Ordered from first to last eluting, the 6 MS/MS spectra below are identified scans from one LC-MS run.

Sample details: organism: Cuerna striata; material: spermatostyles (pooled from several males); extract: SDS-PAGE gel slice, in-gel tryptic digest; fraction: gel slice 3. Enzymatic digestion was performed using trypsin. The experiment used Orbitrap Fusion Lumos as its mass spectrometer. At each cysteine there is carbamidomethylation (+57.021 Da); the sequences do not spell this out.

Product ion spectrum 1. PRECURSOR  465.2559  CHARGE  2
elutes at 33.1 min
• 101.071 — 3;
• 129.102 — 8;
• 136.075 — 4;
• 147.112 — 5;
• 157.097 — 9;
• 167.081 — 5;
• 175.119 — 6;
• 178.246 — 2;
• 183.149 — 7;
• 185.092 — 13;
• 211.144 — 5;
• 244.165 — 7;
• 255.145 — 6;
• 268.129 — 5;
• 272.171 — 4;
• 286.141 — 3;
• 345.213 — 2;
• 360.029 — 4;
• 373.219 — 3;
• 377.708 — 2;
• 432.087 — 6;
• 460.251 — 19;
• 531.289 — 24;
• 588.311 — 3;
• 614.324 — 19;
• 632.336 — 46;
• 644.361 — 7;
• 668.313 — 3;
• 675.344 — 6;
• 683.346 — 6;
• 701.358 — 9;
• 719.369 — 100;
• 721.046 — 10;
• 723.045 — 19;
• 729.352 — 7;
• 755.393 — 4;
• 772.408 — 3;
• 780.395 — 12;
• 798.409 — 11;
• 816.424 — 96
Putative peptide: IPSTASTPR (prob. 99%)
Formula: C39H68N12O14; Error: -0.6 ppm; Residues the ladder does not order: none
Assignments:
157.097: internal PS-CO
167.081: internal PS-H2O
175.119: y1
183.149: a2
185.092: internal PS
211.144: b2
255.145: y2-NH3
268.129: internal PST-H2O
272.171: y2
286.141: internal PST
373.219: y3
460.251: y4
531.289: y5
614.324: y6-H2O
632.336: y6
701.358: y7-H2O
719.369: y7
755.393: b8
798.409: y8-H2O
816.424: y8

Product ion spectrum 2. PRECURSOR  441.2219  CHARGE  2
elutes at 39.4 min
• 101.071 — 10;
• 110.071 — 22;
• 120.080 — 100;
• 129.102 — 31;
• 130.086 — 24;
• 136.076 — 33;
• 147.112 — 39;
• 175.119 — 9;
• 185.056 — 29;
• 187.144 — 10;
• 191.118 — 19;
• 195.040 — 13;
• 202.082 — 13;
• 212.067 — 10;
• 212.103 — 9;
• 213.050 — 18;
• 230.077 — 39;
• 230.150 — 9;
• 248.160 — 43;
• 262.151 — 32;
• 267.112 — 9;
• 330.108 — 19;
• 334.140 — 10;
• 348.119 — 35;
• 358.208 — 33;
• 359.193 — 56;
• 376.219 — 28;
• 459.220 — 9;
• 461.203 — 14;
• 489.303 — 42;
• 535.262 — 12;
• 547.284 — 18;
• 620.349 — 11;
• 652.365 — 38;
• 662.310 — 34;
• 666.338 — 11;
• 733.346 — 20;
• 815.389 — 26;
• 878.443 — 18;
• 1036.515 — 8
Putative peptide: DNYLQTK (prob. 99%)
Formula: C38H60N10O14; Error: +0.2 ppm; Residues the ladder does not order: D1-N2
Assignments:
101.071: Q immonium
129.102: y1-H2O
130.086: y1-NH3
136.076: Y immonium
147.112: y1
202.082: a2
212.067: b2-H2O
213.050: b2-NH3
230.077: b2
230.150: y2-H2O
248.160: y2
358.208: y3-H2O
359.193: y3-NH3
376.219: y3
489.303: y4
652.365: y5

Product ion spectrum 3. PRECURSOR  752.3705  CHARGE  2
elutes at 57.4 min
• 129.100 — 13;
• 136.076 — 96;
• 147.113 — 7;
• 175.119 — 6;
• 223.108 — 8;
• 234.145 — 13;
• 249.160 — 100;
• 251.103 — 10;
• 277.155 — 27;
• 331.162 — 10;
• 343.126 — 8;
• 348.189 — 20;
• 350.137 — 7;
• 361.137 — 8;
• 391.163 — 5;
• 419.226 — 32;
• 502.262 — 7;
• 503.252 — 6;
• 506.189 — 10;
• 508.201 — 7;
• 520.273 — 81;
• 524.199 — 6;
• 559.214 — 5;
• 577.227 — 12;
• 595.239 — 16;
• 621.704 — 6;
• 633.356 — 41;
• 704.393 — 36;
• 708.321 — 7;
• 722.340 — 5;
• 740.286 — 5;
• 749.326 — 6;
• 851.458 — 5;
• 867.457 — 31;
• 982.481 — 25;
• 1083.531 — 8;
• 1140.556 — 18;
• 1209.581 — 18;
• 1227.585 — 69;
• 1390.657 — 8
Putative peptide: IYSGTDYAITANSK (prob. 99%)
Formula: C66H102N16O24; Error: +0.8 ppm; Residues the ladder does not order: none
Assignments:
136.076: Y immonium
147.113: y1
223.108: internal YS-CO
234.145: y2
249.160: a2
251.103: internal YS
277.155: b2
331.162: y3-NH3
348.189: y3
350.137: internal DYA
361.137: internal SGTD
419.226: y4
502.262: y5-H2O
520.273: y5
633.356: y6
704.393: y7
867.457: y8
982.481: y9
1083.531: y10
1140.556: y11
1209.581: y12-H2O
1227.585: y12
1390.657: y13

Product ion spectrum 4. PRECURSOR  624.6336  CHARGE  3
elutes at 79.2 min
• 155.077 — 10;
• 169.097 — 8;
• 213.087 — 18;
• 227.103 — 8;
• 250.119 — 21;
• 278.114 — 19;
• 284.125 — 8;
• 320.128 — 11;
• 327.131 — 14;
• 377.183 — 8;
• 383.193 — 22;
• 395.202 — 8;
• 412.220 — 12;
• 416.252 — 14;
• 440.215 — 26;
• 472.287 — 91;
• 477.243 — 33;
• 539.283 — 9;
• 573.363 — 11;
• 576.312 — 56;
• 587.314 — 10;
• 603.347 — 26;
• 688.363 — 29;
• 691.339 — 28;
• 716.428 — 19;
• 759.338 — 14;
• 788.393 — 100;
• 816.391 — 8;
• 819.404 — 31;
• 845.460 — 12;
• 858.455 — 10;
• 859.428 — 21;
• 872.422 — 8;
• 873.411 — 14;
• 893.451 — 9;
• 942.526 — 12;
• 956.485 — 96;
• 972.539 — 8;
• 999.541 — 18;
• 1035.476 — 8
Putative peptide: QKELEDFYMTDPISR (prob. 90%)
Formula: C82H126N20O28S; Error: +1.0 ppm; Residues the ladder does not order: K2-Y8, P12-R15
Assignments:
472.287: y4
587.314: y5
688.363: y6
819.404: y7
872.422: y14^2+
1035.476: b8-H2O
Another precursor seems to contribute: NYVGPGIDVPAPDVGTSGR, charge 3, m/z 624.31; its peaks: b2 278.114, b3 377.183, y5 477.243, y6 576.312, y7 691.339, y8 788.393, b8 816.391, y9 859.428, y10 956.485

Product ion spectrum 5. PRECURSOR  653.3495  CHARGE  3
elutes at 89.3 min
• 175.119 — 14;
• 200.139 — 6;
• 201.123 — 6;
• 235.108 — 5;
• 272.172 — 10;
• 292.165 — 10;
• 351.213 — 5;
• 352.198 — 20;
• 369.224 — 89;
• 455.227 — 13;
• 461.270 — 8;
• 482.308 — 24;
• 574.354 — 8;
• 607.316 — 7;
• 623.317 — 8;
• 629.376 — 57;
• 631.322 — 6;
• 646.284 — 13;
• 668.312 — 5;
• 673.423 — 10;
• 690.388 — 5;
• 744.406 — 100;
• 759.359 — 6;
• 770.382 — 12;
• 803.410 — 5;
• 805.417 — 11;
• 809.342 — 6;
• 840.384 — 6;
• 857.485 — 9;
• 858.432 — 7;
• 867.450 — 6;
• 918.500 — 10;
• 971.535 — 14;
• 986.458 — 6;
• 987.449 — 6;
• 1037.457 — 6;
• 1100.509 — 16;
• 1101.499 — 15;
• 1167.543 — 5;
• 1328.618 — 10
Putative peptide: SHFNSITAENLAVISNLK (prob. 90%)
Formula: C86H140N24O28; Error: -0.1 ppm; Residues the ladder does not order: S1-E9, L11-A12, S15-K18
Assignments:
461.270: y4
574.354: y5
668.312: b6-H2O
673.423: y6
987.449: b9
1101.499: b10
Another precursor seems to contribute: YKYPAFSENIDFIPPR, charge 3, m/z 653.00; its peaks: y1 175.119, y2 272.172, b2 292.165, y3 369.224, b3 455.227, y4 482.308, b5 623.317, y5 629.376, y6 744.406, b6 770.382, y7 857.485, b8 986.458, b9 1100.509, b11 1328.618

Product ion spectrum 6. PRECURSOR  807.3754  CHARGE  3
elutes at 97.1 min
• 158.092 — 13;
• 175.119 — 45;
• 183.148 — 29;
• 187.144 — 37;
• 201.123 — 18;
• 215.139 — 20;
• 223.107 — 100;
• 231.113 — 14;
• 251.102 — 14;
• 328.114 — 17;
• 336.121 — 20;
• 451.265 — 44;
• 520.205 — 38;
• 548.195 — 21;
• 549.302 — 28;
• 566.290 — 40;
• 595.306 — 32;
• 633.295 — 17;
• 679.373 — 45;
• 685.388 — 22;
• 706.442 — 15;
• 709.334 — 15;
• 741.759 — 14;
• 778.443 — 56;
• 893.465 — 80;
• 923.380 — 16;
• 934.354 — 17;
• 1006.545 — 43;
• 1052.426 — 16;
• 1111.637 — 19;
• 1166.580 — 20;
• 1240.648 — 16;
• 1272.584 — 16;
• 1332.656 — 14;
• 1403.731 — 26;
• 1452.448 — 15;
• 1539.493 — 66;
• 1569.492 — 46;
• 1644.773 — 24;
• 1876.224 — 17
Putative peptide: SYDATTHFETTCLDVLDIYR (prob. 99%)
Formula: C106H158N26O37S; Error: +1.7 ppm; Residues the ladder does not order: S1-Y2, D3-H7, I18-Y19
Assignments:
158.092: y1-NH3
175.119: y1
223.107: a2
251.102: b2
451.265: y3
520.205: b5-H2O
566.290: y4
679.373: y5
778.443: y6
893.465: y7
923.380: b8
1006.545: y8
1052.426: b9
1166.580: y9
1644.773: y13